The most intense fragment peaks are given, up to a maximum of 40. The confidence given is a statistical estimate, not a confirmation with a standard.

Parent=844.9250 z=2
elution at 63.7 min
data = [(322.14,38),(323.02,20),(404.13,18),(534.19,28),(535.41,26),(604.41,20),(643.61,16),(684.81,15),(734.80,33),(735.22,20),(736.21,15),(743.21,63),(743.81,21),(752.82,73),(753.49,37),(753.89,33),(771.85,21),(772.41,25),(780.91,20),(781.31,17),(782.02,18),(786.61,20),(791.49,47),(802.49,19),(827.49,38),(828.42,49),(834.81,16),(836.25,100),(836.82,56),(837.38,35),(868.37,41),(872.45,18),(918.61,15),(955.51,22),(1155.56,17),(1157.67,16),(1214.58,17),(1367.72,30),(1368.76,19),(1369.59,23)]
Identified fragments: 404.13 [y4], 604.41 [y6 +EA], 955.51 [y9 +LTH], 1155.56 [y11 +AE], 1367.72 [y13 +PD], 684.81 [y13++], 752.82 [y14++ +H], 322.14 [b3 +ALH], 534.19 [b5 +PD], 1214.58 [b11], 643.61 [b12++ +A], 771.85 [b15++ +SIG], 836.25 [parent-H2O++], 836.82 [parent-NH3++], 1368.76 [y13 13C]
Best candidate: ALHPDAELTHEASIGK (near certain, 99%)
Chemical formula: C73H117N21O25; Theoretical neutral mass: 1687.8529 Da; Error: -10.4 ppm; Bond coverage: 8 of 15; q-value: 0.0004; Source protein: SufBD protein (dsmv_1165, S7U464); Species: Desulfococcus multivorans; Measured neutral mass: 1687.835 Da

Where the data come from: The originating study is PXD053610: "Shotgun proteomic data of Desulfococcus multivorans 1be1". Source species: Desulfococcus multivorans DSM 2059. Recorded for this sample: strain: 1be1 (DSM 2059); material: cells; extract: whole-cell lysate, tryptic digest (soluble proteins, shotgun). Cleavage enzyme: trypsin. Which instrument? Bruker Daltonics amaZon series. Low-resolution MS/MS; allow 0.5 m/z on fragment masses.